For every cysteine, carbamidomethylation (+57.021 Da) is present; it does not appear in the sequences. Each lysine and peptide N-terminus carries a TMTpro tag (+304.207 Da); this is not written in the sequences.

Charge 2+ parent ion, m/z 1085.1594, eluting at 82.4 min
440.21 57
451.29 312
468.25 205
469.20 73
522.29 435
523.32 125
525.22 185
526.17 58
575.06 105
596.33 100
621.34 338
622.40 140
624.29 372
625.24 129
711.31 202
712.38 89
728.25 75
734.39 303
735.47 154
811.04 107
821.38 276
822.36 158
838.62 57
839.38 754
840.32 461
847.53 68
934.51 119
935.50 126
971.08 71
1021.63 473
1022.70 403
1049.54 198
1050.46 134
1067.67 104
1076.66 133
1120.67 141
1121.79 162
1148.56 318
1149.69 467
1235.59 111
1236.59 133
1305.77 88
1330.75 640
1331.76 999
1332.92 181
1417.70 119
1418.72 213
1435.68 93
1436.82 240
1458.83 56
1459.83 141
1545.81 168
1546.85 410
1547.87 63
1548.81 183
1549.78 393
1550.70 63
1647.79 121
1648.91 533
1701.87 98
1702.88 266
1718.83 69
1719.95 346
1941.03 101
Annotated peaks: b5 (839.38), y10 (1330.75), y7 (1021.63), b5 isotope (840.32), y2 (522.29), b3 (624.29), y3 (621.34), b8 (1148.56), y1 (451.29), y4 (734.39), b5-H2O (821.38), b11-NH3 (1418.72), b1 (468.25), b4 (711.31), b7 (1049.54), b2 (525.22), b12 (1548.81), y12 (1545.81), y4 isotope (735.47), y8 (1120.67), y3 isotope (622.40), b7 isotope (1050.46), b3 isotope (625.24), y2 isotope (523.32), b13 (1647.79), b11-H2O (1417.70), y6 (934.51), b9 (1235.59), a3 (596.33), y14 or b14-NH3 (1701.87), b11 (1435.68), b4 isotope (712.38), b1 isotope (469.20), b14 (1718.83), y5 (847.53), b2 isotope (526.17), a1 (440.21), y11 (1458.83)
Sequence: YGVSQPLVSSIIVAK [99%]
Chemical formula: C88[13C]14H171N19[15N]4O27; Theoretical neutral mass: 2168.3066 Da; Intensity explained: 58%; Cleavages seen: 13 of 14; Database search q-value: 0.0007; From protein: Titin (TTN, Q8WZ42); Organism: Homo sapiens; Measured neutral mass: 2168.304 Da

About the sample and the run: The sample analysed here came from Homo sapiens. Digested with trypsin. Tandem mass spectra were obtained on Orbitrap Fusion Lumos by means of CID fragmentation. MS2 resolution: low (0.5 m/z tolerance).